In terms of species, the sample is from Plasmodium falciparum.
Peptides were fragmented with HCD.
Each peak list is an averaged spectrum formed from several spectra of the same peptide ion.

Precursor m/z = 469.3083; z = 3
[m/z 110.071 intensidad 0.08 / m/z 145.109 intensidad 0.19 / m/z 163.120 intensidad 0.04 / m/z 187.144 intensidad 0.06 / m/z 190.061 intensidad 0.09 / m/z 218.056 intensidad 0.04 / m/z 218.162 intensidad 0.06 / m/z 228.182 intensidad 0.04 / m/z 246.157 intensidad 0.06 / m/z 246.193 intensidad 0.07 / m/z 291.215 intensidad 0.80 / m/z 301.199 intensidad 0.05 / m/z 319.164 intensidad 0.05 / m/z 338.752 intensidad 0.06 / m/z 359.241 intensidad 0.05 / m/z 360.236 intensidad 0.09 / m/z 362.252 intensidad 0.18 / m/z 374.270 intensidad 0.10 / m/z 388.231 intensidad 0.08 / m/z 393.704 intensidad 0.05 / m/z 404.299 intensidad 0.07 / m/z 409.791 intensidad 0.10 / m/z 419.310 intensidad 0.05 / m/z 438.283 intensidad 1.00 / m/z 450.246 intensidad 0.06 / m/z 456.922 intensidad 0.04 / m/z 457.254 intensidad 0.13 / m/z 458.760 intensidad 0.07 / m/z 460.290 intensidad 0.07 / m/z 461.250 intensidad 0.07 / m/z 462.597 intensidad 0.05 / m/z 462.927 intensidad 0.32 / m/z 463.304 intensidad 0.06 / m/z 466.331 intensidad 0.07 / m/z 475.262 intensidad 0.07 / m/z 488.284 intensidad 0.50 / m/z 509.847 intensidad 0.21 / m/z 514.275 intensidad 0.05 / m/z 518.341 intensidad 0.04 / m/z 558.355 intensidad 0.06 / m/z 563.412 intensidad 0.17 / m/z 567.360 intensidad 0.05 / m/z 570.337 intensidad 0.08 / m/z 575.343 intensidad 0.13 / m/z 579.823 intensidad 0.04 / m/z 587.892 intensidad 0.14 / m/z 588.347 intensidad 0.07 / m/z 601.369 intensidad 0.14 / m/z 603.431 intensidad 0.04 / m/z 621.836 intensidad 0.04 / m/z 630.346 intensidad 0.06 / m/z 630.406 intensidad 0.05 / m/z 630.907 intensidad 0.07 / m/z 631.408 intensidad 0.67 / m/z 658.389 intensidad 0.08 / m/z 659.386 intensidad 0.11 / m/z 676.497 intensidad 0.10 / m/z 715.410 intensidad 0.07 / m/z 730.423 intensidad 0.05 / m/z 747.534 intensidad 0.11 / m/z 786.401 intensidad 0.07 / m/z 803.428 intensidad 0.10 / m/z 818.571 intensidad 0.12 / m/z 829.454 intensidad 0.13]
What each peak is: 291.215 y1+, 563.412 y2+, 676.497 y3+, 338.752 y3++, 747.534 y4+, 374.270 y4++, 818.571 y5+, 409.791 y5++, 466.331 y6++, 509.847 y7++, 587.892 y9++, 388.231 b3+, 475.262 b4+, 588.347 b5+, 659.386 b6+, 730.423 b7+, 558.355 b9++, 457.254 b4-H2O+, 570.337 b5-H2O+, 360.236 a3+, 463.304 parent-H2O+++, 145.109 tag ion
First choice: [+144.1021]-SGVSLAALK[+144.1021]K[+144.1021]
Confidence in the match: very high, 99%
Molecular formula: C55[13C]9H116N15[15N]3O16; Share of listed intensity explained: 37%; Residues the ladder does not order: G2-V3